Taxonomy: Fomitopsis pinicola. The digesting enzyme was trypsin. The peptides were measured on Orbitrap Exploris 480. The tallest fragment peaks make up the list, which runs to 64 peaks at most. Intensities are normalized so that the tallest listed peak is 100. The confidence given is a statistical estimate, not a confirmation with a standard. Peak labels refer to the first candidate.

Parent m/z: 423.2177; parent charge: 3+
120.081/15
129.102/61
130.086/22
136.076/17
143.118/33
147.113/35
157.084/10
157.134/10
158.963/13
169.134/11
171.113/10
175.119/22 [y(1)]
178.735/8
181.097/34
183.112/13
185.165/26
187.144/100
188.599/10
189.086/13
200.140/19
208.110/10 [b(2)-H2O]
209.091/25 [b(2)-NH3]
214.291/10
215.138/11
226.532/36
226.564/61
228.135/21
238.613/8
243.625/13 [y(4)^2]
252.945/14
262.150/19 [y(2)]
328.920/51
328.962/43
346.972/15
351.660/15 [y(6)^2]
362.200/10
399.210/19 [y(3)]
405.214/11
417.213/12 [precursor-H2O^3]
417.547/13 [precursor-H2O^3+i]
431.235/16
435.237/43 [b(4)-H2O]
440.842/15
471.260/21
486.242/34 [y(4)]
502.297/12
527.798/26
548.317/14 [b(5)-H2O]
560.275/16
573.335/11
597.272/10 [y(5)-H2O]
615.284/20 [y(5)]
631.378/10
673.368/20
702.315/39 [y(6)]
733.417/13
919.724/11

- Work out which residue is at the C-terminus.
  R = arginine.

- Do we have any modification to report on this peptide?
  No modification to report.

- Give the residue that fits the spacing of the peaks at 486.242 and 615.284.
  The gap comes to 129.042. The residue that fits is glutamate (E), residue mass 129.043.

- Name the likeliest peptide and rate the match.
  {"QPLNISESHSR": 0.99}